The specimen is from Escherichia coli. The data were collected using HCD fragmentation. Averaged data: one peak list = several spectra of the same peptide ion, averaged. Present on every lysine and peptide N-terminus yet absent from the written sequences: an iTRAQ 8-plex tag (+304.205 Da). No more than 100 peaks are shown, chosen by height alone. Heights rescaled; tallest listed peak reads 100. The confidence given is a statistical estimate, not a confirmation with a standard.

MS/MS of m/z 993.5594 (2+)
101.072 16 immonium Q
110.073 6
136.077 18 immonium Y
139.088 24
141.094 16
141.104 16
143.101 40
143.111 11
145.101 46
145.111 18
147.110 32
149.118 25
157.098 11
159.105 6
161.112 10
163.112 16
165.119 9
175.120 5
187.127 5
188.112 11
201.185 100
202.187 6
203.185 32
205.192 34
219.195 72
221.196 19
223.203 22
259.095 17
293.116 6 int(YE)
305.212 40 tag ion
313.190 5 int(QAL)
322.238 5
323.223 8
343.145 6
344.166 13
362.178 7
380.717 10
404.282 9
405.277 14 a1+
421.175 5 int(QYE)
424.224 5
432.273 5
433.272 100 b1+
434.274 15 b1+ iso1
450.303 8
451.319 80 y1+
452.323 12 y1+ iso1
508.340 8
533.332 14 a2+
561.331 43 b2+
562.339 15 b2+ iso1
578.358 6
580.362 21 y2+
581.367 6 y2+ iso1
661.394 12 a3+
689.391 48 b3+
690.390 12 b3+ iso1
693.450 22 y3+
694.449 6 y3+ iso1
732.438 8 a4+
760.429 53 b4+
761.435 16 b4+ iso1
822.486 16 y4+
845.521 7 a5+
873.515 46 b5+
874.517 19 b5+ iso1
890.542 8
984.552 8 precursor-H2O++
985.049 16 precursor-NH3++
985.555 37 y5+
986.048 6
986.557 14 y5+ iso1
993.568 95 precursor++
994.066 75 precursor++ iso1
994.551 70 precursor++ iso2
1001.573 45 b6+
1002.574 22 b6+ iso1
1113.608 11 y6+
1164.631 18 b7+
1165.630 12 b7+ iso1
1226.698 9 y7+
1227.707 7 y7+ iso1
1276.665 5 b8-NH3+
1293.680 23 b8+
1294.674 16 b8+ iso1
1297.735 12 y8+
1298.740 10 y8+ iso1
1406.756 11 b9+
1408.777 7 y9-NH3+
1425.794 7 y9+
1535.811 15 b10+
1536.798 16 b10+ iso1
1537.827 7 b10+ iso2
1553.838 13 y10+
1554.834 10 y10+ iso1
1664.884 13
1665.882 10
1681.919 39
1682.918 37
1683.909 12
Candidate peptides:
#1 QQQALQYELEK: very strong, 99%
PTMs: only the fixed ones
Elemental formula: C74[13C]14H144N22[15N]2O27
Monoisotopic mass: 1985.1043 Da
Bonds covered: 10 of 10
Protein's organism: Escherichia coli